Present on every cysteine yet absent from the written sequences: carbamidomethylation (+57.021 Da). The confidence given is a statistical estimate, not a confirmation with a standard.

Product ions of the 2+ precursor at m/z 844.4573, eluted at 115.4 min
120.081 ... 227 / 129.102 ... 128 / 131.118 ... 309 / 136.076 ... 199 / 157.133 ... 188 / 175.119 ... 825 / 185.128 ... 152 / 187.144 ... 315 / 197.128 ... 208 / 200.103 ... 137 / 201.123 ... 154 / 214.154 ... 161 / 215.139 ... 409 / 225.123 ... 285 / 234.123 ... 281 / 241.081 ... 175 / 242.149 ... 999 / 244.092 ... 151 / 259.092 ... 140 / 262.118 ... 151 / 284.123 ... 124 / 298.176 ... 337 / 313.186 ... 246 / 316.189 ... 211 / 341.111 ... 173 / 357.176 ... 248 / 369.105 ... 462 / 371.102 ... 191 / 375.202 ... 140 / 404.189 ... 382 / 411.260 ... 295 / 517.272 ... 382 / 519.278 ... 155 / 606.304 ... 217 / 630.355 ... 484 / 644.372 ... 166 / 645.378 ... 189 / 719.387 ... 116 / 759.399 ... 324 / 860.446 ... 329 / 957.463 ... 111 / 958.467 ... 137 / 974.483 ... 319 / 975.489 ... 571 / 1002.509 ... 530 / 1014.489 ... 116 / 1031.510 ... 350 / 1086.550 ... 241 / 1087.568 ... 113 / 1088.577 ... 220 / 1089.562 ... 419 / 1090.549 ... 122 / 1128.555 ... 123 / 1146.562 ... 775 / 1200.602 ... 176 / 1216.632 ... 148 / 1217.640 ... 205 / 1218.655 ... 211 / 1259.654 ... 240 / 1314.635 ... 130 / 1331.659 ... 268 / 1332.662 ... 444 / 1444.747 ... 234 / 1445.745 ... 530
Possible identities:
1) TLTLLGSPADISAATEK (very strong)
Molecular formula: C73H126N18O27
Calculated mass: 1686.9040 Da
Precursor error: -2.3 ppm
Explained intensity: 26%
Protein's organism: Mus musculus
Measured neutral mass: 1686.900 Da
Order not shown by the fragments: T1-L2, P8-D10, A13-K17
Marked peaks: 519.278 y5, 606.304 y6 +S, 719.387 y7 +I, 1002.509 y10 +PAD, 1089.562 y11 +S, 1146.562 y12 +G, 1259.654 y13 +L, 215.139 b2 +TL, 316.189 b3 +T, 129.102 y1-H2O, 1128.555 y12-H2O, 197.128 b2-H2O, 298.176 b3-H2O, 411.260 b4-H2O, 187.144 a2, 284.123 internal PAD

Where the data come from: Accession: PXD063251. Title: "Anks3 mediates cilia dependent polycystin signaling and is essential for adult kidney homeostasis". Sampled organism(s): Mus musculus. Experimental condition: strain: Pkd1 flox/flox; Pax8rtTA; TetOCre; material: primary kidney cell culture; extract: anti-Anks3 immunoprecipitate, 75 kDa gel band. Proteins were subjected to digestion with trypsin. Acquisition was done on Q Exactive Plus.